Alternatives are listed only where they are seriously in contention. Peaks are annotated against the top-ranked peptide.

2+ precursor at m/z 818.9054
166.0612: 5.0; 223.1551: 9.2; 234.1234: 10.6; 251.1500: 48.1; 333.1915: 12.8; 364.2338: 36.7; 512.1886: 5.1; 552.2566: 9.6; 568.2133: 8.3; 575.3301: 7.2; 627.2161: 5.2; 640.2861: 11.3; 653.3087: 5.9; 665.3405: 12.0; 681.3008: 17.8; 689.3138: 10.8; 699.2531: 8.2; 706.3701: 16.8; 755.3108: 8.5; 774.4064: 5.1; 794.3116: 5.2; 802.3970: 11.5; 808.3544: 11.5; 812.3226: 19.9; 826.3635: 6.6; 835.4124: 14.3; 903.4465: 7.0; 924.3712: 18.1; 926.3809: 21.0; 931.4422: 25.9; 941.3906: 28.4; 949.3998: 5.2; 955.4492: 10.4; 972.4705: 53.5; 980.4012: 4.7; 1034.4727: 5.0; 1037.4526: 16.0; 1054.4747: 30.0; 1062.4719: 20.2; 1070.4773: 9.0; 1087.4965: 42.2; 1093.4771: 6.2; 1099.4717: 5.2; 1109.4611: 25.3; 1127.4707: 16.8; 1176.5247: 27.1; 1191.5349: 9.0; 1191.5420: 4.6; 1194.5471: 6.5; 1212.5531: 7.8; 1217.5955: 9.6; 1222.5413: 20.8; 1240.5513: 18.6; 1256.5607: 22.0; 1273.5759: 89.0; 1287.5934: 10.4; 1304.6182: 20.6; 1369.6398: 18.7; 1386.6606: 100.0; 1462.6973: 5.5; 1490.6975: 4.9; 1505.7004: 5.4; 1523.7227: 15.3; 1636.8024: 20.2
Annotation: y2 at 333.1915, y4 at 575.3301, y5 at 706.3701, y6 at 835.4124, y7 at 972.4705, y8 at 1087.4965, y9 at 1273.5759, y10 at 1386.6606, y11 at 1523.7227, b2 at 251.1500, b3 at 364.2338, b5 at 665.3405, b6 at 802.3970, b7 at 931.4422, b8 at 1062.4719, b9 at 1176.5247, b10 at 1304.6182, b11 at 1490.6975, y7-NH3 at 955.4492, y8-NH3 at 1070.4773, y9-NH3 at 1256.5607, y10-NH3 at 1369.6398, y11-H2O at 1505.7004, b10-NH3 at 1287.5934, a2 at 223.1551, a6 at 774.4064, a7 at 903.4465, a11 at 1462.6973, p at 1636.8024, internal HEMN at 512.1886, internal HLWD at 552.2566, internal WDHE at 568.2133
Shortlist:
1. LHLWDHEMNKWK (prob. 99%)
Intensity explained: 65% | Cleavages seen: 11 of 11 | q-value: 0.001 | Precursor neutral mass: 1635.796 Da | Order not shown by the fragments: none

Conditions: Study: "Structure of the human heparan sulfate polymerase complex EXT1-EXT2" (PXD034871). Biological source: Homo sapiens. Sample conditions: strain: FreeStyle 293-F; material: purified recombinant protein complex (EXT1-EXT2); genotype: co-expression of N-terminally truncated EXT1 and EXT2 (His-tagged, secreted); extract: in-gel trypsin digest. The peptides result from digestion with trypsin. Instrument | Q Exactive.